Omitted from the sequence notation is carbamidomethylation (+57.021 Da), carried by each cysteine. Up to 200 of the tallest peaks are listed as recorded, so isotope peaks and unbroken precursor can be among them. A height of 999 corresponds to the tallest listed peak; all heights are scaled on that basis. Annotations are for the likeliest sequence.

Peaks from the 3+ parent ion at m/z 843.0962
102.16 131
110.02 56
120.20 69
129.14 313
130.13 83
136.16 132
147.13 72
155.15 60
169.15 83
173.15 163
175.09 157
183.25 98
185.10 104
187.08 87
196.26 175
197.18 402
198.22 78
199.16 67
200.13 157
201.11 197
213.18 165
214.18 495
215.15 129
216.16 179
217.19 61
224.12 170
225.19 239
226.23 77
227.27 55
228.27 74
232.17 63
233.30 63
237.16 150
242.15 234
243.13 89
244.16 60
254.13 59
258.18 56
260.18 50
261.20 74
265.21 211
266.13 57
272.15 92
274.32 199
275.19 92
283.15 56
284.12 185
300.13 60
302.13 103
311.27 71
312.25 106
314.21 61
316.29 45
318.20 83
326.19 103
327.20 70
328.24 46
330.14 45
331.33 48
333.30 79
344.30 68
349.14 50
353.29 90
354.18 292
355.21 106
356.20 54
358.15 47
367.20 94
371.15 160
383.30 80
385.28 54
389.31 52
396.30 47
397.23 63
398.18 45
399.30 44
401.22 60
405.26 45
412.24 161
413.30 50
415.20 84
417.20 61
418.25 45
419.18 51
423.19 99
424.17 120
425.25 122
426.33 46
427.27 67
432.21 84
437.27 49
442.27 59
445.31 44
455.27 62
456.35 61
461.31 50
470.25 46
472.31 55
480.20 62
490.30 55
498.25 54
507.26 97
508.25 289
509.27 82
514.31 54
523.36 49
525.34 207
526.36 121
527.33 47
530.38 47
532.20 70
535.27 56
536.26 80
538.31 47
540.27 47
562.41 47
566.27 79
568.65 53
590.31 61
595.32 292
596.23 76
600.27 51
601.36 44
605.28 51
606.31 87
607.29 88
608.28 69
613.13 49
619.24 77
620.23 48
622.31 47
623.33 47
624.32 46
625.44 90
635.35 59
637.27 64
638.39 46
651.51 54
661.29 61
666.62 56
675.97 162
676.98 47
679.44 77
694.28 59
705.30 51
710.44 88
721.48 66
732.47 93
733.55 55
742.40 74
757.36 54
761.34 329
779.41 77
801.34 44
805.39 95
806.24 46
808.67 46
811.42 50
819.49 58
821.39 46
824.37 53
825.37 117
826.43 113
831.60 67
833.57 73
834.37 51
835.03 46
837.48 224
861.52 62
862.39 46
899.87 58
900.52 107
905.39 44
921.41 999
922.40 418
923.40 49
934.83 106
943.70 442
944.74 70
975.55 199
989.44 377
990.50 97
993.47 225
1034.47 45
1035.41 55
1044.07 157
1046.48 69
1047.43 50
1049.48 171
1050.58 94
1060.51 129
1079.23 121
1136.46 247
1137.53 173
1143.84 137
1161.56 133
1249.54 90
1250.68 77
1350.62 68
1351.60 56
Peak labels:
mz,ion
175.09,y1+
232.17,y2+
333.30,y3+
432.21,y4+
595.32,y5+
710.44,y6+
824.37,y7+
921.41,y8+
1049.48,y9+
1136.46,y10+
1249.54,y11+
625.44,y11++
1350.62,y12+
675.97,y12++
732.47,y13++
761.34,y14++
943.70,y17++
993.47,y18++
1079.23,y20++
1143.84,y21++
242.15,b2+
371.15,b3+
442.27,b4+
415.20,y4-NH3+
224.12,b2-H2O+
225.19,b2-NH3+
354.18,b3-NH3+
424.17,b4-H2O+
425.25,b4-NH3+
989.44,b9-H2O+
214.18,a2+
525.34,b5-H2O+ or y9++
136.16,immonium Y
426.33,b4-NH3+ iso1
596.23,y5+ iso1
922.40,y8+ iso1
990.50,b9-H2O+ iso1
1050.58,y9+ iso1
1137.53,y10+ iso1
1250.68,y11+ iso1
1351.60,y12+ iso1
Suggested sequence: QLEATVSDYGLTLSKPNDYVTGR
Estimated confidence: 0.99
Mass error: +2.6 ppm
Share of listed intensity explained: 37%
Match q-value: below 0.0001
Measured neutral mass: 2526.267 Da

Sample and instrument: The sample derives from Salmonella phage SPN3US. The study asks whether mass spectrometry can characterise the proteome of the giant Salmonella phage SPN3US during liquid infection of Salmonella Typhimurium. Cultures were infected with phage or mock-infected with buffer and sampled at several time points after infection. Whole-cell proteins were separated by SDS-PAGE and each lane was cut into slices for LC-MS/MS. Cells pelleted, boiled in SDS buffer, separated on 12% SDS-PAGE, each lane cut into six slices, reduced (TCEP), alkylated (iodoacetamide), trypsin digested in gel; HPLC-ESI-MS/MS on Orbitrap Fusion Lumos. Sample conditions: material: cells; medium: M9CA medium with glucose. The enzyme used for digestion was trypsin. Measured on Orbitrap Fusion Lumos. Low-resolution MS/MS; allow 0.5 m/z on fragment masses.